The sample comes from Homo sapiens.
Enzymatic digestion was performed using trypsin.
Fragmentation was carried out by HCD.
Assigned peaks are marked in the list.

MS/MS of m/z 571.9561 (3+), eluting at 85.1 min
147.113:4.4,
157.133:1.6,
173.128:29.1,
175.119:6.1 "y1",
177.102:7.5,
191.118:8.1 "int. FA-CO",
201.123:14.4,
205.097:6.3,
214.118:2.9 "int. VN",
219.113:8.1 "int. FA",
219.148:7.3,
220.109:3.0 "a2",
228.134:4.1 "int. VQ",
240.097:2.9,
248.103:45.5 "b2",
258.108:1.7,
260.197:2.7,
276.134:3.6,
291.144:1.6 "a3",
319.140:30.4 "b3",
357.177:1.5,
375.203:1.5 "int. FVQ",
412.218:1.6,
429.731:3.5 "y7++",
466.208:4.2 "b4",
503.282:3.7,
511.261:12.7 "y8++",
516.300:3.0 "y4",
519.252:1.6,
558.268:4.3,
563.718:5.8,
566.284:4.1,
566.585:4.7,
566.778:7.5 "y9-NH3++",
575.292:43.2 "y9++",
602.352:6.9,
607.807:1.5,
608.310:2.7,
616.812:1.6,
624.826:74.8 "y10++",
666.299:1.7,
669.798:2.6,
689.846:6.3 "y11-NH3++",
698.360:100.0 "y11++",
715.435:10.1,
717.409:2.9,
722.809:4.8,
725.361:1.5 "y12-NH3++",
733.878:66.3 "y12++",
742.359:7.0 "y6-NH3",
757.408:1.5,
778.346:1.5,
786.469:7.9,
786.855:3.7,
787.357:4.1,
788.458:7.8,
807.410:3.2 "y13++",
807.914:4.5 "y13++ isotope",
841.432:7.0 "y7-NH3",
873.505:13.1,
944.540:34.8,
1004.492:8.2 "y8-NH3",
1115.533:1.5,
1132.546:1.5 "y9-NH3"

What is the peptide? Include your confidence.
[Carbamyl]-GFAFVQYVNERNAR [high, 99%]

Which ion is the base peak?
At m/z 698.360 the ion is y11++, which denotes the last 11 residues (FVQYVNERNAR), charge 2+.

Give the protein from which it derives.
Heterogeneous nuclear ribonucleoproteins C1/C2 (HNRNPC, P07910), residues 51 to 64.

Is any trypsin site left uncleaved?
The enzyme failed to cut after R11, giving a count of 1.